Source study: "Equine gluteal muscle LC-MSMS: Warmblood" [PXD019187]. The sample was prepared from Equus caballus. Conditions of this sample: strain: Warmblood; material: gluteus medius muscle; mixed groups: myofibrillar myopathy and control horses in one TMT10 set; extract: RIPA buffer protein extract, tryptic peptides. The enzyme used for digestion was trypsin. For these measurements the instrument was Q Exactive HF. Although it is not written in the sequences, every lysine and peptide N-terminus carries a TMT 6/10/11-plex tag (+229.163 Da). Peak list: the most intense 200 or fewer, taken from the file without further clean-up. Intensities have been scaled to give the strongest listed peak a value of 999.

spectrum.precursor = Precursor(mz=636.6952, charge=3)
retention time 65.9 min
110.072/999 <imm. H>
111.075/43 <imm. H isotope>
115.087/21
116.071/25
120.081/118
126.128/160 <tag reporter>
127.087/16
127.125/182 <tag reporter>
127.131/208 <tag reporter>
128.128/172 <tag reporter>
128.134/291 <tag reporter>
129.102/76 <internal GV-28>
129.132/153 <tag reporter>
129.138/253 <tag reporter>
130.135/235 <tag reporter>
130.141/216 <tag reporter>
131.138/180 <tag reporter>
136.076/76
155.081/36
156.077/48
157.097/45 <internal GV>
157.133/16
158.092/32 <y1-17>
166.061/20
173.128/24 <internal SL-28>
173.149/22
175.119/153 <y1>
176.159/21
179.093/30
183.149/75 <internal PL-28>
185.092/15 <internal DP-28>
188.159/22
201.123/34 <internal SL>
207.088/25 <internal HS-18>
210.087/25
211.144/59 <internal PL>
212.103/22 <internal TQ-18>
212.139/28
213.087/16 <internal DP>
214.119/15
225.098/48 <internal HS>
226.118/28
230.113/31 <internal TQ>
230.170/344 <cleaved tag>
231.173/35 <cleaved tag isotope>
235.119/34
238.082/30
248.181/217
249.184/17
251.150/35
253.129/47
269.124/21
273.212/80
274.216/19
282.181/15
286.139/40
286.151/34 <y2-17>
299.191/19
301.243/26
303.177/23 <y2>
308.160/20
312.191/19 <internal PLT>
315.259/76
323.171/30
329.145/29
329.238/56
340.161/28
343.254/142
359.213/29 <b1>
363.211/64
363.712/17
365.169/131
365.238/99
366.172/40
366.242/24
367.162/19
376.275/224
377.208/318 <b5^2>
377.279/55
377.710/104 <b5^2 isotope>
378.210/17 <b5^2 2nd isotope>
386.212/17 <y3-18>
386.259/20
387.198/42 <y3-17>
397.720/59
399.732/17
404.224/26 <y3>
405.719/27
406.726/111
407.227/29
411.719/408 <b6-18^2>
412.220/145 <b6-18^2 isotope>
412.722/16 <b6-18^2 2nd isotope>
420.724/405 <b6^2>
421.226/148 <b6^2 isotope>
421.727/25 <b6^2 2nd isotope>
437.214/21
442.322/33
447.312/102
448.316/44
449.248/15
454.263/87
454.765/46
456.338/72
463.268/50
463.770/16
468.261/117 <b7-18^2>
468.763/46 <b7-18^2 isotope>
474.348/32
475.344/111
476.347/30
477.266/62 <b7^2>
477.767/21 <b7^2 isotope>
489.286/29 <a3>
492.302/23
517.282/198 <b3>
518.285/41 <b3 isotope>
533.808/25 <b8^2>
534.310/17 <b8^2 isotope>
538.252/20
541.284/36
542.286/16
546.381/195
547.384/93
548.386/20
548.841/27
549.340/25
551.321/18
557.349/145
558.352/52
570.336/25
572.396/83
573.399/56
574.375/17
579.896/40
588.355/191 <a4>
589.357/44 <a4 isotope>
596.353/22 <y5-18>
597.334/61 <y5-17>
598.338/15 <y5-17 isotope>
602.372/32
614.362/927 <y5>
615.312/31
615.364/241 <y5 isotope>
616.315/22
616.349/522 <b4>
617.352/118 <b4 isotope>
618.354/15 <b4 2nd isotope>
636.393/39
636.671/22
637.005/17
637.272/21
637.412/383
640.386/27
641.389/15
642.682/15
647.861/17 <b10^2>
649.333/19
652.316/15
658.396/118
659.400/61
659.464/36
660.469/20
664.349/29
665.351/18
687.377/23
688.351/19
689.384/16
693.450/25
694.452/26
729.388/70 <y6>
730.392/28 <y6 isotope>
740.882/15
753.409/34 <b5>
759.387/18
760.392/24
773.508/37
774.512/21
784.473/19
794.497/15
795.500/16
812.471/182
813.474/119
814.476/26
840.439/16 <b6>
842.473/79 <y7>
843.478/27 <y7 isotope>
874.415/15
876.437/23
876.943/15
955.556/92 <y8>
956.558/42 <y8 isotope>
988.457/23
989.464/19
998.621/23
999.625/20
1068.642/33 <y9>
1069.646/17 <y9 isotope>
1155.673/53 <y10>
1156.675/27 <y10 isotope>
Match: ETGVHSLLIDPLTQR
Conf.: near certain, 99%
Not ruled out: none
Mods: only the fixed ones | Formula: C81[13C]4H143N22[15N]O26 | Theoretical neutral mass: 1907.0679 Da | Intensity explained: 62% | Bond coverage: 12 of 14 | Protein match: Myopalladin (MYPN, F7CVQ7) | Species: Equus caballus | Residues whose order the peaks leave open: T2-G3, P11-L12
Another precursor seems to contribute: VLDTPGPPQNLAVK/3 at m/z 636.38, with y1 = 376.275, b2 = 442.322, y2 = 475.344, y3 = 546.381, b3 = 557.349, b4 = 658.396, y4 = 659.464, y5 = 773.508, b6 = 812.471, y7 = 998.621